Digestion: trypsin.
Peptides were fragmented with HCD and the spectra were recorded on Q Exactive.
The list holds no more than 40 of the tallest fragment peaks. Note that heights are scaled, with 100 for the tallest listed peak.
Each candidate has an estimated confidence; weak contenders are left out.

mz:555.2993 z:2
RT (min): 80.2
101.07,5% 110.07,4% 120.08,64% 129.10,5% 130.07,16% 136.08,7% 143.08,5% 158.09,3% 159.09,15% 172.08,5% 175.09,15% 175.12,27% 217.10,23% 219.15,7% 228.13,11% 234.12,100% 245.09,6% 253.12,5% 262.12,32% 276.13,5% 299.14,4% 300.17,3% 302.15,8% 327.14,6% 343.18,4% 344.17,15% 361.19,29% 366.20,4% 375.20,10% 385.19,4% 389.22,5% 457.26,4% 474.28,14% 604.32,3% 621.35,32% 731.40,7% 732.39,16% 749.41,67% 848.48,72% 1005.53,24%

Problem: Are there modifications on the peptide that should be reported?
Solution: Modifications to report: none.

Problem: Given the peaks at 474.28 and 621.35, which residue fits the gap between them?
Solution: The separation is 147.07, consistent with phenylalanine (F) at residue mass 147.07.

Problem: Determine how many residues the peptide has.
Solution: 8 residues.

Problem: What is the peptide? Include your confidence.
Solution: NFVQFLWR (confidence 0.99)

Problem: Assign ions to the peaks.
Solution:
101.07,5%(imm(Q)) 110.07,4%(unassigned) 120.08,64%(imm(F)) 129.10,5%(unassigned) 130.07,16%(unassigned) 136.08,7%(unassigned) 143.08,5%(unassigned) 158.09,3%(y1-NH3) 159.09,15%(imm(W)) 172.08,5%(unassigned) 175.09,15%(unassigned) 175.12,27%(y1) 217.10,23%(unassigned) 219.15,7%(unassigned) 228.13,11%(internal-VQ) 234.12,100%(a2) 245.09,6%(b2-NH3) 253.12,5%(unassigned) 262.12,32%(b2) 276.13,5%(internal-QF) 299.14,4%(unassigned) 300.17,3%(internal-LW) 302.15,8%(unassigned) 327.14,6%(unassigned) 343.18,4%(b3-H2O) 344.17,15%(y2-NH3) 361.19,29%(unassigned) 366.20,4%(unassigned) 375.20,10%(y5++) 385.19,4%(unassigned) 389.22,5%(internal-QFL) 457.26,4%(y3-NH3) 474.28,14%(y3) 604.32,3%(y4-NH3) 621.35,32%(y4) 731.40,7%(unassigned) 732.39,16%(unassigned) 749.41,67%(unassigned) 848.48,72%(y6) 1005.53,24%(unassigned)

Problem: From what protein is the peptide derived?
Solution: Eukaryotic translation initiation factor 3 subunit B (eIF3b, Q0E940), residues 579 to 586.